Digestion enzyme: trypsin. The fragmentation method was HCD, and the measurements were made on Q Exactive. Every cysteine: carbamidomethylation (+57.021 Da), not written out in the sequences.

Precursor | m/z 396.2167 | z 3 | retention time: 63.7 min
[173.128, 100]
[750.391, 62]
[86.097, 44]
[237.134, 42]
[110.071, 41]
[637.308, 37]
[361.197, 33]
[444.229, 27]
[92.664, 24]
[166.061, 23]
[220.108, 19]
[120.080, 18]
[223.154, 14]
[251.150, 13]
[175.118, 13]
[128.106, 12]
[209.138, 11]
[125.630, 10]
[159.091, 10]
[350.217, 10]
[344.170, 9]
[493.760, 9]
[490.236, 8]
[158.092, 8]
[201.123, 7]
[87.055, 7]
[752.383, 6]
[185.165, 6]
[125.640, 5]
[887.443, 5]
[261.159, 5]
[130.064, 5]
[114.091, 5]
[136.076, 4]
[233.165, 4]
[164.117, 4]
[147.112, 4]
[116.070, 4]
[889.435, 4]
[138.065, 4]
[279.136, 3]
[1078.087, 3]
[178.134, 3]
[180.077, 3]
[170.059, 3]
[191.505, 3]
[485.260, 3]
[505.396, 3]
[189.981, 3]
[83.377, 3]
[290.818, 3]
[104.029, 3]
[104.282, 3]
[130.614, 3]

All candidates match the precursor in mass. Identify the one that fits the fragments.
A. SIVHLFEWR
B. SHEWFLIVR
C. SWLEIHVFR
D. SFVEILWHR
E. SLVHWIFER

Candidate A: SIVHLFEWR.

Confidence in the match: 99%
Explained peaks:
m/z 175.118: y1
m/z 361.197: y2
m/z 490.236: y3
m/z 637.308: y4
m/z 750.391: y5
m/z 887.443: y6
m/z 444.229: y6^2
m/z 493.760: y7^2
m/z 201.123: b2
m/z 158.092: y1-NH3
m/z 344.170: y2-NH3
m/z 173.128: a2
m/z 209.138: internal VH-CO
m/z 223.154: internal HL-CO
m/z 233.165: internal LF-CO
m/z 237.134: internal VH
m/z 251.150: internal HL
m/z 261.159: internal LF
m/z 350.217: internal IVH
m/z 86.097: Imm-L/I
m/z 110.071: Imm-H
m/z 120.080: Imm-F
m/z 159.091: Imm-W